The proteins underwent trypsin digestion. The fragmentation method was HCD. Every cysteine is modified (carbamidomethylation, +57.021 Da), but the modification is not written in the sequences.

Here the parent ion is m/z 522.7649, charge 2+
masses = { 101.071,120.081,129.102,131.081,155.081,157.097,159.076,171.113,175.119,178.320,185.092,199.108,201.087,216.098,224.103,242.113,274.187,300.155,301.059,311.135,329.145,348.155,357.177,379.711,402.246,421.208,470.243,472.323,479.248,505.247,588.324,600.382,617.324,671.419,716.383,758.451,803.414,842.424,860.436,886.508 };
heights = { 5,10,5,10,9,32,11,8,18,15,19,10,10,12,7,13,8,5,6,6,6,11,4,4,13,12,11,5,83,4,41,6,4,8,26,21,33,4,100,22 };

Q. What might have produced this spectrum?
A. SPGSQWQVR - 99%

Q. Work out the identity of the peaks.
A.
mz,ion
101.071,Imm-Q
155.081,internal PG
157.097,a2
175.119,y1
185.092,b2
224.103,b3-H2O
242.113,b3
274.187,y2
311.135,b4-H2O
329.145,b4
402.246,y3
470.243,y8-H2O++
479.248,y8++
588.324,y4
716.383,y5
803.414,y6
842.424,y7-H2O
860.436,y7
Likely interfering peptide: SAGASAQLIAR, 2+, precursor 522.79. Ions: b2 159.076, b3 216.098, y4 472.323, y5 600.382, y6 671.419, y7 758.451, y9 886.508